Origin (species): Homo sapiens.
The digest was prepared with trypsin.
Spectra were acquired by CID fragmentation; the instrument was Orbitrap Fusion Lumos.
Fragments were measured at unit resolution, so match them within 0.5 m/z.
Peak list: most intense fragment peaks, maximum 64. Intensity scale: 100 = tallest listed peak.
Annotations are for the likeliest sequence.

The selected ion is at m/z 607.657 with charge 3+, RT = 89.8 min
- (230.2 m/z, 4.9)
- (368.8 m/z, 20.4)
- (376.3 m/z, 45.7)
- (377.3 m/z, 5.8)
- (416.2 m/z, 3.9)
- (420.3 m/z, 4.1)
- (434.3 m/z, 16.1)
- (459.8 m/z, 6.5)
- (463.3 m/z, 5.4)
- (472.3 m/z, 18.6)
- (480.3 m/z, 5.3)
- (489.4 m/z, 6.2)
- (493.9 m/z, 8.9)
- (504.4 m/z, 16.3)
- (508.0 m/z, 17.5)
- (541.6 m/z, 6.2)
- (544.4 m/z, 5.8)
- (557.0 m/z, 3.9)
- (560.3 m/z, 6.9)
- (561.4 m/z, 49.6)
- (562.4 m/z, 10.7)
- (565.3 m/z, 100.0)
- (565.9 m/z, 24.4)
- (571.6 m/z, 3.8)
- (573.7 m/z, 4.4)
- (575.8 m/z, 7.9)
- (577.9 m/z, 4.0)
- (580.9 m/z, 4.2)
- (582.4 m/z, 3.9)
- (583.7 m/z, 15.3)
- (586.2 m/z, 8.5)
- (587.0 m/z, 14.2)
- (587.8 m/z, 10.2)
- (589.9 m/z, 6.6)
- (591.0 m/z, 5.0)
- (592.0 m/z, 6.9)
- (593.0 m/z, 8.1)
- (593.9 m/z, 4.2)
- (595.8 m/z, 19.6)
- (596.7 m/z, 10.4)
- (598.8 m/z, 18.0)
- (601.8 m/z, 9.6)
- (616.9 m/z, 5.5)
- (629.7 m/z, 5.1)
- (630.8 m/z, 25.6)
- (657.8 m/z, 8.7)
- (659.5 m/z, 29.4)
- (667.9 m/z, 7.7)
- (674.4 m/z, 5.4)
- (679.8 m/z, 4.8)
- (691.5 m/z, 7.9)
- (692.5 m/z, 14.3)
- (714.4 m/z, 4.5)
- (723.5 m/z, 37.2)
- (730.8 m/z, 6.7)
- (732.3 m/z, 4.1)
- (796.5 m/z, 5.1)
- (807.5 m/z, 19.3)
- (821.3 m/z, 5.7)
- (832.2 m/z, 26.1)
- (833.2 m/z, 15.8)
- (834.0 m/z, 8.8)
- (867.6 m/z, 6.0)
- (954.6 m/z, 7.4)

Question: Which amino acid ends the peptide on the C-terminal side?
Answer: Lysine, K.

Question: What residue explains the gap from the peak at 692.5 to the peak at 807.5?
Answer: The difference is 115.0, which corresponds to aspartate (D), residue mass 115.0.

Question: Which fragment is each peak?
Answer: 376.3 -> y1 +K[TMT6plex], 504.4 -> y2 +Q, 561.4 -> y3 +G, 692.5 -> y4 +M, 807.5 -> y5 +D, 954.6 -> y6 +F, 480.3 -> b2 +[TMT6plex]-HL, 368.8 -> b4++ +QQ, 867.6 -> b5 +M, 434.3 -> b5++, 508.0 -> b6++ +F, 565.3 -> b7++ +D, 630.8 -> b8++ +M, 659.5 -> b9++ +G, 723.5 -> b10++ +Q, 544.4 -> y3-NH3, 674.4 -> y4-H2O, 601.8 -> p-H2O+++, 377.3 -> y1 isotope, 562.4 -> y3 isotope

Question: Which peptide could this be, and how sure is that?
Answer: [TMT6plex]-HLQQMFDMGQK[TMT6plex]
Conf.: confident, 99%
Not ruled out: none